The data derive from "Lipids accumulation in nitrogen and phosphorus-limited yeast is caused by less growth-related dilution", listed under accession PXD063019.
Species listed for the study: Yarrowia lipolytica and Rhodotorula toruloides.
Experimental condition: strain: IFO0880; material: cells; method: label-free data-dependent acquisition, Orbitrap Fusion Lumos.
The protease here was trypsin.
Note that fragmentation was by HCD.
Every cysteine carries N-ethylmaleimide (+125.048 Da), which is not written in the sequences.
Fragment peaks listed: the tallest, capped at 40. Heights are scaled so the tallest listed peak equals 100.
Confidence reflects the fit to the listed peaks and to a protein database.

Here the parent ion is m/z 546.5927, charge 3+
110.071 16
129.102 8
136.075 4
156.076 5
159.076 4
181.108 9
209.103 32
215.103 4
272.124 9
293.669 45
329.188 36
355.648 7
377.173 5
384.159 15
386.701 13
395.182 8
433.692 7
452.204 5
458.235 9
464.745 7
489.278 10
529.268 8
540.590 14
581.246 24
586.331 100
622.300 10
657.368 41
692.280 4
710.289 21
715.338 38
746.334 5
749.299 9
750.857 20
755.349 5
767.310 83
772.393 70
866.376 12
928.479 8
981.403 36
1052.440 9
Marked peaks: y4+ = 489.278, y5+ = 586.331, y5++ = 293.669, y6+ = 657.368, y6++ = 329.188, y7+ = 772.393, y7++ = 386.701, y9+ = 928.479, y9++ = 464.745, y10++ = 529.268, y12++ = 622.300, y13++ = 715.338, y14++ = 750.857, b2+ = 209.103, b3+ = 395.182, b4+ = 452.204, b5+ = 581.246, b6+ = 710.289, b6++ = 355.648, b7+ = 767.310, b7++ = 384.159, b8+ = 866.376, b8++ = 433.692, b9+ = 981.403, b10+ = 1052.440, b14++ = 746.334, y1-H2O+ = 129.102, b3-H2O+ = 377.173, b6-H2O+ = 692.280, b7-H2O+ = 749.299, a2+ = 181.108, p-H2O+++ = 540.590, VD internal = 215.103, GVD internal = 272.124, H immonium = 110.071
Best candidate: HAWGEEGVDAPGREK [almost certain]
PTMs: none
Calculated mass: 1636.7594 Da
Mass error: -1.9 ppm
Explained intensity: 96%
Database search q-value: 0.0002
Residues whose order the peaks leave open: G12-E14